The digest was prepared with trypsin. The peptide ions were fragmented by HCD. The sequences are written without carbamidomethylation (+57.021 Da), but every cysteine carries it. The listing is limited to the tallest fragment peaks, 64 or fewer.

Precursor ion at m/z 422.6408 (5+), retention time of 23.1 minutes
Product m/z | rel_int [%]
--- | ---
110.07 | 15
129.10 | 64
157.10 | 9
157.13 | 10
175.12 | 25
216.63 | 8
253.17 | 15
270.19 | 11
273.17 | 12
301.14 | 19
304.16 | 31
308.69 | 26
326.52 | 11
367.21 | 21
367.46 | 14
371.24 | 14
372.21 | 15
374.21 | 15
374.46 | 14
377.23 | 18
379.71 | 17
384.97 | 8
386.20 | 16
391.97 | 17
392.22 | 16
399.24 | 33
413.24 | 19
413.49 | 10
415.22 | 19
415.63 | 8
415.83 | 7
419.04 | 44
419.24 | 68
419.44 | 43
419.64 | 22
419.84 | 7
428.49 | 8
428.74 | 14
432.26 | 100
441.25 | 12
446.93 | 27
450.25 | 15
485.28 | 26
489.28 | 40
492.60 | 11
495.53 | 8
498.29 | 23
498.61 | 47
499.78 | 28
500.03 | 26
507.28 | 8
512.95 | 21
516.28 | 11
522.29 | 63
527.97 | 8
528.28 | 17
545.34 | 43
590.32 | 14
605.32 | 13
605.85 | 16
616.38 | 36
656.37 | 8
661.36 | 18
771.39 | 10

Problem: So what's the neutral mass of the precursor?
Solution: In daltons, 2108.168, from (m/z − 1.00728) × 5.

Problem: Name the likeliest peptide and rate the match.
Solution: IREEKDKSKELHAIKER
Conf.: very strong, 99%

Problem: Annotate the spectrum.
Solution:
175.12 → y1
304.16 → y2
432.26 → y3
216.63 → y3^2+
545.34 → y4
273.17 → y4^2+
616.38 → y5
308.69 → y5^2+
498.29 → y8^2+
605.85 → y10^2+
446.93 → y11^3+
485.28 → y12^3+
527.97 → y13^3+
270.19 → b2
399.24 → b3
528.28 → b4
656.37 → b5
771.39 → b6
386.20 → b6^2+
450.25 → b7^2+
372.21 → b9^3+
415.22 → b10^3+
498.61 → b12^3+
522.29 → b13^3+
489.28 → y8-H2O^2+
253.17 → b2-NH3
371.24 → a3
419.04 → prec-H2O^5+
419.24 → prec-NH3^5+
110.07 → imm. H
419.44 → prec-NH3^5+ isotope
419.64 → prec-NH3^5+ 2nd isotope
419.84 → prec-NH3^5+ 3rd isotope